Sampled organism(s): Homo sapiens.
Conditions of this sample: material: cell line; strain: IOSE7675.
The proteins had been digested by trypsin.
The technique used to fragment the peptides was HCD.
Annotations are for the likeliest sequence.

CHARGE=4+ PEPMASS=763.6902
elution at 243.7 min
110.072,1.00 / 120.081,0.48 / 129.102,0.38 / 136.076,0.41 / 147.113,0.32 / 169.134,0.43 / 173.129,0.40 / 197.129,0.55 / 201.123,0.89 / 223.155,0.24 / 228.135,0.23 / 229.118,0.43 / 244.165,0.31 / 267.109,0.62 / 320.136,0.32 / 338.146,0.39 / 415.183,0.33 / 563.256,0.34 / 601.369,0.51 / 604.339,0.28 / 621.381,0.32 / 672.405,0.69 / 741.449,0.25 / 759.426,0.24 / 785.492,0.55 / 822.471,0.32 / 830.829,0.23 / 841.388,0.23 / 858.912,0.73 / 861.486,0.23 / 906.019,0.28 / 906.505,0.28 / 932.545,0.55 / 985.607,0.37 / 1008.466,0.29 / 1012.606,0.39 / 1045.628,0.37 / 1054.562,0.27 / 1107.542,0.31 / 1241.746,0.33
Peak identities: imm H at 110.072, y(1)-H2O at 129.102, y(1) at 147.113, b(2) at 267.109, b(3)-H2O at 320.136, b(3) at 338.146, b(5) at 563.256, b(17)³⁺ at 604.339, y(12)²⁺ at 621.381, y(7)-NH3 at 741.449, b(14)²⁺ at 759.426, y(9) at 932.545, y(10) at 1045.628, b(10) at 1054.562, y(12) at 1241.746
Top candidate: HEAPQPPLALHPTKPPVPVISSAVLLSQK
Est. probability: 90%
Bond coverage: 9 of 28
Protein's organism: Homo sapiens
Precursor neutral mass: 3050.732 Da
Order taken from the database: H1-E2, P4-Q5, P6-L10, H11-K14, P15-V17, P18-V19, S21-Q28